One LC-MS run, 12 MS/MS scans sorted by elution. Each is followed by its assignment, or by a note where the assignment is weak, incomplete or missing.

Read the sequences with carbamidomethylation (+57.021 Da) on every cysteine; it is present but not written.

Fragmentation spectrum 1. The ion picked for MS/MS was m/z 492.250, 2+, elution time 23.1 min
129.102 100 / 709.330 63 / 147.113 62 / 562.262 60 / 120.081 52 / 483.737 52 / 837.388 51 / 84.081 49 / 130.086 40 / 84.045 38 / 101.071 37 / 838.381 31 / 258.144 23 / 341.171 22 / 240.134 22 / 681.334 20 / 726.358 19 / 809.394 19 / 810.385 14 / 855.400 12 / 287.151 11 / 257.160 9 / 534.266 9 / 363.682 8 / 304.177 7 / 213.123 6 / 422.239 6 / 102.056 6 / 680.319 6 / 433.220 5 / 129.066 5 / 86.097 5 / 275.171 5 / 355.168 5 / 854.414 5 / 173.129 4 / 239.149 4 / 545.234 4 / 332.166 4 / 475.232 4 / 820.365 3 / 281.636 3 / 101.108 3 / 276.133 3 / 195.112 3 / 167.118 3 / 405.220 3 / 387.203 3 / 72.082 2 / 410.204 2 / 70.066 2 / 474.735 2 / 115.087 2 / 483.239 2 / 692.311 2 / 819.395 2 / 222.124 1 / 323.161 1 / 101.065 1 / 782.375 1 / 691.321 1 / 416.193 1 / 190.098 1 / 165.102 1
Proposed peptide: FREEFQK - almost certain
Calculated mass: 982.4872 Da
Identified fragments: 84.045 [imm. E-H2O], 84.081 [imm. K-NH3], 101.071 [imm. Q], 101.108 [imm. K], 102.056 [imm. E], 120.081 [imm. F], 129.102 [y1-H2O], 130.086 [y1-NH3], 147.113 [y1], 257.160 [y2-H2O], 258.144 [y2-NH3], 275.171 [y2], 276.133 [int. FQ], 281.636 [b4++], 287.151 [b2-NH3], 304.177 [b2], 355.168 [b5++], 405.220 [a3], 410.204 [y6-NH3++], 416.193 [b3-NH3], 422.239 [y3], 433.220 [b3], 483.737 [precursor-NH3++], 534.266 [a4], 545.234 [b4-NH3], 562.262 [b4], 680.319 [y5], 681.334 [a5], 691.321 [b5-H2O], 709.330 [b5], 809.394 [a6], 819.395 [y6-NH3], 820.365 [b6-NH3], 837.388 [b6]

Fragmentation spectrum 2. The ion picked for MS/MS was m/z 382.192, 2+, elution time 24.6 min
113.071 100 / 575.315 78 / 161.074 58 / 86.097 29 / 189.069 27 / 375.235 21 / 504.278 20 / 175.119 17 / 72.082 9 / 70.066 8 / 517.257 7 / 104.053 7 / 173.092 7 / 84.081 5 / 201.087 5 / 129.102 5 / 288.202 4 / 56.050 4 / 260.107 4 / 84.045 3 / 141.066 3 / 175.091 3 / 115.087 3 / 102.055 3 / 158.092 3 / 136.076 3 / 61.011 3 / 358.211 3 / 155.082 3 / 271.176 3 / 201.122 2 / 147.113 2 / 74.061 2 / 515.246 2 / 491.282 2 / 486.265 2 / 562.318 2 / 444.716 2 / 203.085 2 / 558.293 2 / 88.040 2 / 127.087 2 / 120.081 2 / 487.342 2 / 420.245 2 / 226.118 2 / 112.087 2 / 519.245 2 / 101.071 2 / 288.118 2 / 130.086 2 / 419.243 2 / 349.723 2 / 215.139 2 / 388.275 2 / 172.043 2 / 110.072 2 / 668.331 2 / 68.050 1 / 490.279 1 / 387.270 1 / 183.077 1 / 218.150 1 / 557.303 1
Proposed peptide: GMAESLR - almost certain
Calculated mass: 762.3694 Da
Identified fragments: 84.045 [imm. E-H2O], 86.097 [imm. L/I], 102.055 [imm. E], 104.053 [imm. M], 112.087 [imm. R-NH3], 158.092 [y1-NH3], 161.074 [a2], 173.092 [int. AE-CO], 175.091 [int. MA-CO], 175.119 [y1], 183.077 [int. AE-H2O], 189.069 [b2], 201.087 [int. AE], 201.122 [int. SL], 203.085 [int. MA], 260.107 [b3], 271.176 [y2-NH3], 288.118 [int. AES], 288.202 [y2], 358.211 [y3-NH3], 375.235 [y3], 486.265 [y4-H2O], 504.278 [y4], 557.303 [y5-H2O], 558.293 [y5-NH3], 575.315 [y5]

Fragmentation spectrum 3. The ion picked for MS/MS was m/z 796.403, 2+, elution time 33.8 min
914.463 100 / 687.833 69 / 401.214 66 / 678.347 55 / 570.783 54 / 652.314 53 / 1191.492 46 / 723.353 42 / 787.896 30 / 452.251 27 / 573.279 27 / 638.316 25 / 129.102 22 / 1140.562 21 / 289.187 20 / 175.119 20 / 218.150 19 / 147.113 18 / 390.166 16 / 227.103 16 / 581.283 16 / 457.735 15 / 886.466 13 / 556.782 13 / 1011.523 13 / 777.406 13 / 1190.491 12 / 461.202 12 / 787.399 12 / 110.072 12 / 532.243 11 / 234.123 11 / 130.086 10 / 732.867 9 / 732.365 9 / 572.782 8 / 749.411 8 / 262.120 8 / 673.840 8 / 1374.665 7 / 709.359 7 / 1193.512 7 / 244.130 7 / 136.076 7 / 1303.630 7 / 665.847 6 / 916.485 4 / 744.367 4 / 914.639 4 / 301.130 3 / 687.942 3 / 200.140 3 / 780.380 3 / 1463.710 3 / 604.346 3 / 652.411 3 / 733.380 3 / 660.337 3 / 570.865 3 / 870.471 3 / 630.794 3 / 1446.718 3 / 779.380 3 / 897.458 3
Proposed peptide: NFYRPVHPEYAAK - highly likely
Calculated mass: 1590.7943 Da
Identified fragments: 110.072 [imm. H], 129.102 [y1-H2O], 130.086 [y1-NH3], 136.076 [imm. Y], 147.113 [y1], 200.140 [y2-H2O], 218.150 [y2], 227.103 [int. PE], 234.123 [a2], 262.120 [b2], 289.187 [y3], 390.166 [int. PEY], 452.251 [y4], 457.735 [b7++], 461.202 [int. PEYA], 532.243 [int. PEYAA], 570.783 [b9++], 581.283 [b4], 652.314 [b10++], 665.847 [y11++], 687.833 [b11++], 723.353 [b12++], 749.411 [a6], 777.406 [b6], 787.399 [precursor-H2O++], 787.896 [precursor-NH3++], 886.466 [a7], 914.463 [b7], 1011.523 [b8], 1140.562 [b9], 1303.630 [b10], 1374.665 [b11]

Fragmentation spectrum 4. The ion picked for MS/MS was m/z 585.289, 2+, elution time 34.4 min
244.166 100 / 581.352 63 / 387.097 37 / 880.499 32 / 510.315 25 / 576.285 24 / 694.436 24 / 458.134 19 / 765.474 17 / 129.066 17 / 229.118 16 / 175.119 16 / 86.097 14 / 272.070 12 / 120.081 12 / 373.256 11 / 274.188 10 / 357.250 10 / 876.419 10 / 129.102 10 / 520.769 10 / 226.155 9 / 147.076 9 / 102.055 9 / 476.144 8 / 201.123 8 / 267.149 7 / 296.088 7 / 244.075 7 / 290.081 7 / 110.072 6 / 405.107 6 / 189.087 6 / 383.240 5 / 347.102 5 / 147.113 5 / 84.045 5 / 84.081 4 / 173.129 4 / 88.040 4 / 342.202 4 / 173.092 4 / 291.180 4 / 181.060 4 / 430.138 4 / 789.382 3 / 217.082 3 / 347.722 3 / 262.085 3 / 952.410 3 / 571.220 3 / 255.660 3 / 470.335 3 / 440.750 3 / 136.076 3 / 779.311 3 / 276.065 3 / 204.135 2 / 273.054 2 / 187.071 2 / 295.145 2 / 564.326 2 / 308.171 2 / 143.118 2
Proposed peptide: ECDAIAHVVR - almost certain
Calculated mass: 1168.5659 Da
Identified fragments: 84.045 [imm. E-H2O], 86.097 [imm. L/I], 88.040 [imm. D], 102.055 [a1], 110.072 [imm. H], 175.119 [y1], 187.071 [int. DA], 262.085 [a2], 272.070 [b2-H2O], 274.188 [y2], 276.065 [int. CD], 290.081 [b2], 291.180 [y5++], 308.171 [int. AHV], 347.102 [int. CDA], 347.722 [y6++], 373.256 [y3], 383.240 [y7++], 387.097 [b3-H2O], 405.107 [b3], 440.750 [y8++], 458.134 [b4-H2O], 476.144 [b4], 510.315 [y4], 520.769 [y9++], 564.326 [y5-NH3], 571.220 [b5-H2O], 576.285 [precursor-H2O++], 581.352 [y5], 694.436 [y6], 765.474 [y7], 779.311 [b7-H2O], 880.499 [y8]

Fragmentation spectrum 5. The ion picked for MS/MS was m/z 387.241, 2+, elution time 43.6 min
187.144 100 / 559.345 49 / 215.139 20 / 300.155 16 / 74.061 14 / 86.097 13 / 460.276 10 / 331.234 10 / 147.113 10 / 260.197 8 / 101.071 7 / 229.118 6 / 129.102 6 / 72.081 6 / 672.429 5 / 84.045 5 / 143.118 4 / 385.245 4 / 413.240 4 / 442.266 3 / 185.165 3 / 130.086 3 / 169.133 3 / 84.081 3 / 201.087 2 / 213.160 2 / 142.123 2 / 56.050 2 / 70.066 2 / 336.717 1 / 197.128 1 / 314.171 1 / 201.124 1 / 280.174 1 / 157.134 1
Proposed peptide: TLVEALK - almost certain
Calculated mass: 772.4695 Da
Identified fragments: 72.081 [imm. V], 74.061 [a1], 84.045 [imm. E-H2O], 84.081 [imm. K-NH3], 86.097 [imm. L/I], 129.102 [y1-H2O], 130.086 [y1-NH3], 147.113 [y1], 185.165 [int. LV-CO], 187.144 [a2], 197.128 [b2-H2O], 201.087 [int. EA], 201.124 [int. VE-CO], 213.160 [int. LV], 215.139 [b2], 229.118 [int. VE], 260.197 [y2], 280.174 [y5++], 300.155 [int. VEA], 314.171 [int. EAL], 331.234 [y3], 336.717 [y6++], 413.240 [int. LVEA], 442.266 [y4-H2O], 460.276 [y4], 559.345 [y5], 672.429 [y6]

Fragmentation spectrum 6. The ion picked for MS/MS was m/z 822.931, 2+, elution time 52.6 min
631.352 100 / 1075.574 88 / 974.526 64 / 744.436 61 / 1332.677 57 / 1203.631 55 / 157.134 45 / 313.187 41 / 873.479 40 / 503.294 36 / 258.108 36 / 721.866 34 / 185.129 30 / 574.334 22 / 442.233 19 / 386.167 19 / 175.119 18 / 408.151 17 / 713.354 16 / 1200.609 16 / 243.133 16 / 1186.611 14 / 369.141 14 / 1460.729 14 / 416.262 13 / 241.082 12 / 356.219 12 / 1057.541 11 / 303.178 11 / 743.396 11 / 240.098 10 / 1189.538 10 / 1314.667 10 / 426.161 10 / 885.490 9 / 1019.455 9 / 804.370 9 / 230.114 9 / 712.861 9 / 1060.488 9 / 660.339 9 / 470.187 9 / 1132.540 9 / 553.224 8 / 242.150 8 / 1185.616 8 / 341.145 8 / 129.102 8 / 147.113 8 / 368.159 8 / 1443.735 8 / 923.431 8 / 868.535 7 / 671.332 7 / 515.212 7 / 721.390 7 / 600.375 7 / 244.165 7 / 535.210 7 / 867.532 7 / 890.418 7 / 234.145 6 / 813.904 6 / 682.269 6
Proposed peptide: AIQEQTTELGASIQR - about even / AIQEQTTELGASLQR - about even
Identified fragments (best match): 157.134 [a2], 175.119 [y1], 185.129 [b2], 230.114 [int. QT], 240.098 [int. QE-H2O], 242.150 [int. IQ], 243.133 [int. EL], 258.108 [int. QE], 303.178 [y2], 313.187 [b3], 368.159 [int. QEQ-H2O], 386.167 [int. QEQ], 416.262 [y3], 442.233 [b4], 503.294 [y4], 574.334 [y5], 631.352 [y6], 671.332 [b6], 721.866 [y13-H2O++], 744.436 [y7], 873.479 [y8], 974.526 [y9], 1075.574 [y10], 1185.616 [y11-H2O], 1186.611 [y11-NH3], 1203.631 [y11], 1314.667 [y12-H2O], 1332.677 [y12], 1460.729 [y13]

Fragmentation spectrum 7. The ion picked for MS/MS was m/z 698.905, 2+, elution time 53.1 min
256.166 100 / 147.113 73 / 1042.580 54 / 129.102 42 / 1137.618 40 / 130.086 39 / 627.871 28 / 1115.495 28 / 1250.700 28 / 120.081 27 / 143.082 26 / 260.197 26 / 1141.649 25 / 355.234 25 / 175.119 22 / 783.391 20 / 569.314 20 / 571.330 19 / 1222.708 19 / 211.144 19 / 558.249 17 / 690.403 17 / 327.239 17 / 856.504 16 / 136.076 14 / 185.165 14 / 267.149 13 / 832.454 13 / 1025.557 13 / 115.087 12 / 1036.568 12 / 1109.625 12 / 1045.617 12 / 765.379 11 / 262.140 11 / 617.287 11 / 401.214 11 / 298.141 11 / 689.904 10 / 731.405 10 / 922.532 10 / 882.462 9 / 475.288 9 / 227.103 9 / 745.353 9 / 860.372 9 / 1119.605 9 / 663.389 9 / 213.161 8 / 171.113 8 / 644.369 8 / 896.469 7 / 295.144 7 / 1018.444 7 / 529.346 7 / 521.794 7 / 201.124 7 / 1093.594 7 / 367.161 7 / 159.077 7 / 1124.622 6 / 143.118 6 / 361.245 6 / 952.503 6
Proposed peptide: AALVWRPQNTIK - almost certain
Calculated mass: 1395.7987 Da
Identified fragments: 115.087 [a2], 129.102 [y1-H2O], 130.086 [y1-NH3], 143.082 [b2], 147.113 [y1], 185.165 [int. LV-CO], 213.161 [int. LV], 256.166 [b3], 260.197 [y2], 327.239 [a4], 355.234 [b4], 361.245 [y3], 475.288 [y4], 521.794 [y8++], 569.314 [b10++], 571.330 [y9++], 627.871 [y10++], 663.389 [y11++], 689.904 [precursor-H2O++], 690.403 [precursor-H2O++ isotope], 856.504 [y7], 922.532 [b8], 1025.557 [y8-NH3], 1036.568 [b9], 1042.580 [y8], 1109.625 [a10], 1119.605 [b10-H2O], 1124.622 [y9-NH3], 1137.618 [b10], 1141.649 [y9], 1222.708 [a11], 1250.700 [b11]
Likely also present: AVLATHNETATGVTSDIAAVR (3+), giving 171.113 [b2], 175.119 [y1], 529.346 [y5], 644.369 [y6], 731.405 [y7], 832.454 [y8]

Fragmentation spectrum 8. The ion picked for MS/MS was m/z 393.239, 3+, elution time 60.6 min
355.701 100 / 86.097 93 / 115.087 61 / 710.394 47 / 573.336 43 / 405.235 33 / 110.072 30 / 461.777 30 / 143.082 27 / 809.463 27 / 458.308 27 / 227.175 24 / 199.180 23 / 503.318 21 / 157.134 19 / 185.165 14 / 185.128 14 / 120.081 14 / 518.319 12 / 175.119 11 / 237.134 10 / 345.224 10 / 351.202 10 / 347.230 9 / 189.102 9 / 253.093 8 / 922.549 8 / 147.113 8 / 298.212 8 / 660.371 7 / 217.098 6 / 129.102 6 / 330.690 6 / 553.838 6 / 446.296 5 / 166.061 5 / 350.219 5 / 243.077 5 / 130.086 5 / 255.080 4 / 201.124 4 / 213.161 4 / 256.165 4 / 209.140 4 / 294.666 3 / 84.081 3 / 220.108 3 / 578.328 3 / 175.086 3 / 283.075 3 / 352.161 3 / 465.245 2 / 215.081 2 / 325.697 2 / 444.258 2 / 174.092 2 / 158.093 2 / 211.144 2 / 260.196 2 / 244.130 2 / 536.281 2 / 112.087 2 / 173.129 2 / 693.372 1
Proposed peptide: AAILVHDIGLR - almost certain
Calculated mass: 1176.6979 Da
Identified fragments: 86.097 [imm. L/I], 110.072 [imm. H], 112.087 [imm. R-NH3], 115.087 [a2], 143.082 [b2], 157.134 [int. AI-CO], 158.093 [y1-NH3], 175.119 [y1], 185.128 [int. AI], 185.165 [int. LV-CO], 199.180 [int. IL-CO], 209.140 [int. VH-CO], 213.161 [int. LV], 227.175 [int. IL], 237.134 [int. VH], 253.093 [int. HD], 256.165 [b3], 298.212 [int. AIL], 345.224 [y3], 350.219 [int. LVH], 352.161 [int. VHD], 355.701 [y6++], 405.235 [y7++], 458.308 [y4], 461.777 [y8++], 465.245 [int. LVHD], 518.319 [y9++], 553.838 [y10++], 573.336 [y5], 693.372 [y6-NH3], 710.394 [y6], 809.463 [y7], 922.549 [y8]

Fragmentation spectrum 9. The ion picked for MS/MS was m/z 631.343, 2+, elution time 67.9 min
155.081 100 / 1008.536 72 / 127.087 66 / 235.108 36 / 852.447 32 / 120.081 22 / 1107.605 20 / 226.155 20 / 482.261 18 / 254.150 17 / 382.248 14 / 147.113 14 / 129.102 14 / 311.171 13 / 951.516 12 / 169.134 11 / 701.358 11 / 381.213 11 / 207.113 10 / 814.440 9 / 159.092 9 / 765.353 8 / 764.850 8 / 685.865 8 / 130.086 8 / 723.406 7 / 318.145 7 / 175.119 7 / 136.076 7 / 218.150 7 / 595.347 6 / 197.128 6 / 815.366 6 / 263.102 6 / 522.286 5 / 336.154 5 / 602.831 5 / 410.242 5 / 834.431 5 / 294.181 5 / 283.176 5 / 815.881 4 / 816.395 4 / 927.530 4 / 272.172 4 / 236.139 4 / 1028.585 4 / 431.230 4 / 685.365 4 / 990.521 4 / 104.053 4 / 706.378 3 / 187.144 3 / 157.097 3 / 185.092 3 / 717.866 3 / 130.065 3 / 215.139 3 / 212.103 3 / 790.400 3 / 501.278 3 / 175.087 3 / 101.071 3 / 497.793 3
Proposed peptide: GPVGVEQLTSFK - almost certain
Calculated mass: 1260.6714 Da
Identified fragments: 101.071 [imm. Q], 120.081 [imm. F], 127.087 [a2], 129.102 [y1-H2O], 130.086 [y1-NH3], 147.113 [y1], 155.081 [b2], 157.097 [int. VG], 169.134 [int. PV-CO], 187.144 [int. LT-CO], 197.128 [int. PV], 207.113 [int. SF-CO], 215.139 [int. LT], 226.155 [a3], 235.108 [int. SF], 236.139 [b3-H2O], 254.150 [b3], 283.176 [a4], 294.181 [y2], 311.171 [b4], 318.145 [int. TSF-H2O], 336.154 [int. TSF], 381.213 [y3], 382.248 [a5], 410.242 [b5], 482.261 [y4], 595.347 [y5], 602.831 [y11++], 706.378 [y6-NH3], 723.406 [y6], 834.431 [y7-H2O], 852.447 [y7], 951.516 [y8], 990.521 [y9-H2O], 1008.536 [y9], 1107.605 [y10]

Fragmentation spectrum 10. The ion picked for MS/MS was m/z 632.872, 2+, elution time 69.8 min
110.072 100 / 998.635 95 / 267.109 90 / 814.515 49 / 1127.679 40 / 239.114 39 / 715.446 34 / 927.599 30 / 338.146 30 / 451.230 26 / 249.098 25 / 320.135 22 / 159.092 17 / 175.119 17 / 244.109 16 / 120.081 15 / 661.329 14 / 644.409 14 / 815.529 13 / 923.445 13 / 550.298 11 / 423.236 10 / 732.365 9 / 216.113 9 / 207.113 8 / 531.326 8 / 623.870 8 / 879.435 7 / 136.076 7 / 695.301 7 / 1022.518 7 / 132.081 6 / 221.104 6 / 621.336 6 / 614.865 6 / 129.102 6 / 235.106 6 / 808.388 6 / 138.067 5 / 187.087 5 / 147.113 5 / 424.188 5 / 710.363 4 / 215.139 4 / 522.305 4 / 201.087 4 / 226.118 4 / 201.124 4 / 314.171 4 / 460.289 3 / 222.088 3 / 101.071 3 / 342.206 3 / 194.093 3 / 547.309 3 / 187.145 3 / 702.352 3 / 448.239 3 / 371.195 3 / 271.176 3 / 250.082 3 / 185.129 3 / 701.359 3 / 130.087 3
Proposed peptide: HEAIVALATALR - almost certain
Calculated mass: 1263.7299 Da
Identified fragments: 110.072 [imm. H], 175.119 [y1], 185.129 [int. AI], 201.087 [int. EA], 239.114 [a2], 249.098 [b2-H2O], 267.109 [b2], 271.176 [y2-NH3], 314.171 [int. EAI], 320.135 [b3-H2O], 338.146 [b3], 423.236 [a4], 451.230 [b4], 460.289 [y4], 522.305 [a5], 531.326 [y5], 550.298 [b5], 621.336 [b6], 623.870 [precursor-H2O++], 644.409 [y6], 715.446 [y7], 814.515 [y8], 927.599 [y9], 998.635 [y10], 1127.679 [y11]

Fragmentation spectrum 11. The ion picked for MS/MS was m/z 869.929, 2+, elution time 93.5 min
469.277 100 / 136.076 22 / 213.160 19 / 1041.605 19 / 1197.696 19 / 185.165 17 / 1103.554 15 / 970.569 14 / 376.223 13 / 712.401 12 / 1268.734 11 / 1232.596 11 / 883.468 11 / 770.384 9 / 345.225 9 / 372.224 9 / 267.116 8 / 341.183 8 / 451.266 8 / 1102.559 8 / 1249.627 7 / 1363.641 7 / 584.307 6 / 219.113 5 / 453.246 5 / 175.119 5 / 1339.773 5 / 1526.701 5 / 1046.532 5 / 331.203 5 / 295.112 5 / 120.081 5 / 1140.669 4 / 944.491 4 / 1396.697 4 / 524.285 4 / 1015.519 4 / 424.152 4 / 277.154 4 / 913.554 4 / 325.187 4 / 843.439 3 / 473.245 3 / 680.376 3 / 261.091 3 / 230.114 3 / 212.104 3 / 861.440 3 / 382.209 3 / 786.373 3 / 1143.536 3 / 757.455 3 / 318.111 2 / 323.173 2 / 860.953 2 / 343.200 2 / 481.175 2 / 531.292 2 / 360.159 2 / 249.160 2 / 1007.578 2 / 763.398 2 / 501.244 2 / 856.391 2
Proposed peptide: VLYMEGYLWDPPGAK - almost certain
Calculated mass: 1737.8436 Da
Identified fragments: 136.076 [imm. Y], 185.165 [a2], 213.160 [b2], 249.160 [int. LY-CO], 261.091 [int. ME], 267.116 [int. YM-CO], 277.154 [int. LY], 295.112 [int. YM], 318.111 [int. MEG], 323.173 [int. PPGA], 372.224 [y4], 376.223 [b3], 424.152 [int. YME], 469.277 [y5], 481.175 [int. YMEG], 584.307 [y6], 770.384 [y7], 856.391 [b7], 883.468 [y8], 1046.532 [y9], 1103.554 [y10], 1232.596 [y11], 1363.641 [y12], 1526.701 [y13]
Likely also present: GALGTAAGVAGGVLLADGIR (2+), giving 175.119 [y1], 345.225 [y3], 531.292 [y5], 757.455 [y7], 970.569 [y10], 1041.605 [y11], 1140.669 [y12], 1197.696 [y13], 1268.734 [y14], 1339.773 [y15]

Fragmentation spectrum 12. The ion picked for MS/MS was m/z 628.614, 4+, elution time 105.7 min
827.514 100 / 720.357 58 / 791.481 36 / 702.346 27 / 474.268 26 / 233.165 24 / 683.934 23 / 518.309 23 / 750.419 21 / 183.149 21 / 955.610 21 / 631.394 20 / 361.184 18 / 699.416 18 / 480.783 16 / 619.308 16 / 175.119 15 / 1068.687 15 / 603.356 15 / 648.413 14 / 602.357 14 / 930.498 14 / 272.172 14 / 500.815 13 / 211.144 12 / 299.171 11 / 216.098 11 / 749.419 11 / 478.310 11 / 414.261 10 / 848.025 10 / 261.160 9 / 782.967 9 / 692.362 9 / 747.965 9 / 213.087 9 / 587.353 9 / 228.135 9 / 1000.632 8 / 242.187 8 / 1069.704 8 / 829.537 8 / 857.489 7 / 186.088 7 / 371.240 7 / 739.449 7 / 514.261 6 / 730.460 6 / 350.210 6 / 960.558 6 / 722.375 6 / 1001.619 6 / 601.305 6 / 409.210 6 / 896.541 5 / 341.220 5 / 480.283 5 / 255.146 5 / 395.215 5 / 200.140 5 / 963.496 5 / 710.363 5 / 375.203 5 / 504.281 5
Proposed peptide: KIDFDTPLSQANLLKPVLFVPR - almost certain
Calculated mass: 2510.4261 Da
Identified fragments: 175.119 [y1], 183.149 [int. PL-CO], 186.088 [int. AN], 200.140 [int. NL-CO], 211.144 [int. PL], 216.098 [int. SQ], 228.135 [int. NL], 233.165 [int. LF-CO], 242.187 [b2], 255.146 [y2-NH3], 261.160 [int. LF], 272.172 [y2], 299.171 [int. ANL], 341.220 [int. NLL], 371.240 [y3], 409.210 [b7++], 414.261 [y7++], 478.310 [y8++], 504.281 [b4], 518.309 [y4], 601.305 [b5-H2O], 619.308 [b5], 631.394 [y5], 648.413 [y11++], 683.934 [y12++], 692.362 [a6], 702.346 [b6-H2O], 720.357 [b6], 722.375 [b13++], 730.460 [y6], 739.449 [y13-NH3++], 747.965 [y13++], 782.967 [y14-NH3++], 791.481 [y14++], 827.514 [y7], 848.025 [y15++], 896.541 [y16++], 930.498 [b8], 955.610 [y8], 1068.687 [y9]

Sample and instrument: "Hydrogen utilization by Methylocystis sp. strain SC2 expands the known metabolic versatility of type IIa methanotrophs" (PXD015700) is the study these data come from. Sample organism: Methylocystis hydrogenophila. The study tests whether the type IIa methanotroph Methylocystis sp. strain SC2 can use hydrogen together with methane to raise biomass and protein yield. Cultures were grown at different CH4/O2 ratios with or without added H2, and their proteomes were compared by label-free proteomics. Cell pellets lysed by sonication in 2% sodium deoxycholate with TCEP at 95 °C, alkylated with iodoacetamide, digested with LysC and trypsin, SDC removed with TFA, C18 desalted; label-free LC-MS/MS on Q Exactive. Conditions of this sample: strain: SC2; material: cells. Digestion of the proteins employed trypsin. Acquisition was done on Q Exactive.